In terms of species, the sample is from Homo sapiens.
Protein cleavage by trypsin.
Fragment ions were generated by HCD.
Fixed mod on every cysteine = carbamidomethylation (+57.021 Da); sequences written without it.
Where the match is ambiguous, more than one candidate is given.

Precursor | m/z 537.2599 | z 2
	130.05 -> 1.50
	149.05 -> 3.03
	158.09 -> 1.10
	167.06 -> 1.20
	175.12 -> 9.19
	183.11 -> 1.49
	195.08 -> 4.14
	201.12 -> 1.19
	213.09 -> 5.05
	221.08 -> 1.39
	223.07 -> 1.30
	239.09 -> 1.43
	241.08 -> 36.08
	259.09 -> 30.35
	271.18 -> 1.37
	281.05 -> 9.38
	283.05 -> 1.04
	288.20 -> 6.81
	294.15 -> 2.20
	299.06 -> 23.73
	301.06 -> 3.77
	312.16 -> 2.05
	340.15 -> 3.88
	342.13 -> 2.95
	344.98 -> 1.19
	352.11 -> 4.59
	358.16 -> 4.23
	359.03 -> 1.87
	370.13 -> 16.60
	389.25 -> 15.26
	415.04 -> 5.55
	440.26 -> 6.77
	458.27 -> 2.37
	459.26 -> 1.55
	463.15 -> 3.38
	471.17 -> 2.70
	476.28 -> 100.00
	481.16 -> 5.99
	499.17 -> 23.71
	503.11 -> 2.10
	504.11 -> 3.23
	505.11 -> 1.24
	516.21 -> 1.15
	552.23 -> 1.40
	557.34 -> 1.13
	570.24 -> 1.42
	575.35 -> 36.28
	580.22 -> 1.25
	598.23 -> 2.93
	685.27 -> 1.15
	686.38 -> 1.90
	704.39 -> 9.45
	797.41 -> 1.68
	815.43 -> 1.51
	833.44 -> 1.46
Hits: {"(-17.03)-QEEEVSTLR": "99%"}
Formula: C44H72N12O19 | Mass error: +1.5 ppm | Intensity explained: 79% | Backbone bonds with an ion: 7 of 8 | Protein: Max-like protein X (MLX, Q9UH92) | Taxon: Homo sapiens | Residues the ladder does not order: Q1-E2
Fragment matches: 158.09: y1-NH3, 175.12: y1, 213.09: a2, 241.08: b2, 259.09: internal EE, 271.18: y2-NH3, 288.20: y2, 340.15: internal EEV-H2O, 342.13: a3, 352.11: b3-H2O, 358.16: internal EEV, 370.13: b3, 389.25: y3, 458.27: y4-H2O, 471.17: a4, 476.28: y4, 481.16: b4-H2O, 499.17: b4, 557.34: y5-H2O, 570.24: a5, 575.35: y5, 580.22: b5-H2O, 598.23: b5, 685.27: b6, 686.38: y6-H2O, 704.39: y6, 815.43: y7-H2O, 833.44: y7